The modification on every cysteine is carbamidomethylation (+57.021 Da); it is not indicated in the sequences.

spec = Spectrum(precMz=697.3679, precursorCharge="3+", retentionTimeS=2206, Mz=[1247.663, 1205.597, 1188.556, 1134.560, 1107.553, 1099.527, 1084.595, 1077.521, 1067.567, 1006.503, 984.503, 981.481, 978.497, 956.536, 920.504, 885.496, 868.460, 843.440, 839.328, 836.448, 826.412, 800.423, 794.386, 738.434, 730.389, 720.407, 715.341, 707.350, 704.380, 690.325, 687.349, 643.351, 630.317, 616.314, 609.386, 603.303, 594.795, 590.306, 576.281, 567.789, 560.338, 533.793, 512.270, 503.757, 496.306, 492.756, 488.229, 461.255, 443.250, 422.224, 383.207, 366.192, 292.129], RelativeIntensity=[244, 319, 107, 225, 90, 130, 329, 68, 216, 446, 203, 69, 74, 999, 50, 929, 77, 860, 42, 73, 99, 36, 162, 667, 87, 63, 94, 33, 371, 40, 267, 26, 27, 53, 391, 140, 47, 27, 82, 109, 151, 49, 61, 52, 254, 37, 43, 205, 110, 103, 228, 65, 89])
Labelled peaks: 496.306 y4, 609.386 y5, 738.434 y6, 885.496 y7, 443.250 y7^2, 956.536 y8, 1084.595 y9, 1247.663 y10, 868.460 y14^2, 616.314 b5, 687.349 b6, 843.440 b7, 422.224 b7^2, 1006.503 b8, 503.757 b8^2, 1134.560 b9, 567.789 b9^2, 1205.597 b10, 603.303 b10^2, 366.192 y3-NH3, 720.407 y6-H2O, 1067.567 y9-NH3, 533.793 y9-H2O^2, 826.412 b7-NH3, 1188.556 b10-NH3, 594.795 b10-NH3^2, 292.129 int. YQ, 715.341 int. PENFAK[+27.9949]
Best match: KPENFAK[+27.9949]YQAFELIHAR (0.90)
Modifications: formylation on K7; Formula: C97H144N26O26; Cleavages seen: 10 of 16; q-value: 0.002; Precursor neutral mass: 2089.082 Da

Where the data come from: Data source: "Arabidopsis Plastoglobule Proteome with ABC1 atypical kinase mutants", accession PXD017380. The origin of the sample is Arabidopsis thaliana. Conditions of this sample: strain: Col-0; time: 2.5 weeks growth; medium: soil, 16 hour photoperiod. Protease for the digest: trypsin. Data acquired on Q Exactive.